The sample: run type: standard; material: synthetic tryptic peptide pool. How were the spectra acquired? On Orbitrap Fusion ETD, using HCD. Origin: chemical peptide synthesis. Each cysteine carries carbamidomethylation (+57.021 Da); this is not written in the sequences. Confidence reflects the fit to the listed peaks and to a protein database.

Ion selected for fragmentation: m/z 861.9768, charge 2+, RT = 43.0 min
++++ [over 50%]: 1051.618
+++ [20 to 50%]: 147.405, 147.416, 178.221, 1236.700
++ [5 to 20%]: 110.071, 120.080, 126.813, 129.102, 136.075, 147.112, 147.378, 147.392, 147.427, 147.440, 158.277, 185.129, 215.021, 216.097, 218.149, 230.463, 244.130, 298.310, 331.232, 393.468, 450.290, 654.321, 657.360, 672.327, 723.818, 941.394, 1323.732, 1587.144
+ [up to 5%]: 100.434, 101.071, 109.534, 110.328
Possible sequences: {"LASQSGQPLAIYYLAK": 0.99}
Chemical formula: C80H127N19O23
Monoisotopic mass: 1721.9352 Da
Precursor error: +2.2 ppm
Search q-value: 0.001
Measured neutral mass: 1721.939 Da
Order taken from the database: L1-A2, S3-Q4, G6-Q7, P8-I11
Annotated peaks: 1051.618 y9+, 1236.700 y11+, 216.097 int SQ, 185.129 b2+, 657.360 y5+, 1323.732 y12+, 654.321 b7-H2O+, 331.232 y3+, 136.075 Imm-Y, 147.112 y1+, 672.327 b7+, 129.102 y1-H2O+, 218.149 y2+, 101.071 Imm-Q